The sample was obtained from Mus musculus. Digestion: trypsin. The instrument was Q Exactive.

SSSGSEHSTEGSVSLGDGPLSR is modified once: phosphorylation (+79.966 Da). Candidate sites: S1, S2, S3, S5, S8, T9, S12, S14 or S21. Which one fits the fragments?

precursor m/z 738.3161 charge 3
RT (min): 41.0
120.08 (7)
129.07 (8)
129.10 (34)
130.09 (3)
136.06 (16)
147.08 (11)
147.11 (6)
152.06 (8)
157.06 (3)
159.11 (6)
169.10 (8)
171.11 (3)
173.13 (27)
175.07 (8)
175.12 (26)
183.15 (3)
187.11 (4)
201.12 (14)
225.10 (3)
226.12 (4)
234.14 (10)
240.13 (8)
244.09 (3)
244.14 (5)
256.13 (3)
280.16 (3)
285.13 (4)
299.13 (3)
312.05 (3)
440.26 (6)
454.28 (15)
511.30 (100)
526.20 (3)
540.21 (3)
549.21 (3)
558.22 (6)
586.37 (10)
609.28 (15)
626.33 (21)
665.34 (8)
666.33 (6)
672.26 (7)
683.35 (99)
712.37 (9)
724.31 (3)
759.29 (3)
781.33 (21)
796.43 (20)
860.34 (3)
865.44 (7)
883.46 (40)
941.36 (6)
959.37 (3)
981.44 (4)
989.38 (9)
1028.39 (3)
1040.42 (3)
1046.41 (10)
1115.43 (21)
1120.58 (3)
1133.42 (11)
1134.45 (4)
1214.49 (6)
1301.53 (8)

Looking at y5 at 609.28, y6 at 724.31 and y7 at 781.33, the match is with S21, not with S14. y5 at 609.28, y7 at 781.33 and b12 at 1133.42 can be explained by S21 but not by S12. Ion(s) y5 at 609.28, y7 at 781.33 and b12 at 1133.42: match for S21, no match for T9. The site turns out to be S21: SSSGSEHSTEGSVSLGDGPLS[Phospho]R.

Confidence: near certain
Ion assignments: {"y5-H3PO4": 511.30, "y7-H3PO4": 683.35, "y9-H3PO4": 883.46, "int SL-CO": 173.13, "y1": 175.12, "y7": 781.33, "b12-H2O": 1115.43, "y6-H3PO4": 626.33, "y8-H3PO4": 796.43, "y5": 609.28, "y4-H3PO4": 454.28, "int SL": 201.12, "b12": 1133.42, "a2": 147.08, "b11": 1046.41, "b10": 989.38, "int SV-H2O": 169.10, "b14-H2O": 1301.53, "b2": 175.07, "b7": 672.26, "int SV-CO": 159.11, "b12-H2O 2+": 558.22, "b13-H2O": 1214.49, "y2-H3PO4": 244.14, "int SV": 187.11, "y9": 981.44, "b3-H2O": 244.09, "b2-H2O": 157.06, "int LG": 171.11, "y6": 724.31, "b11-H2O": 1028.39, "b9": 860.34, "b8": 759.29, "int HS": 225.10}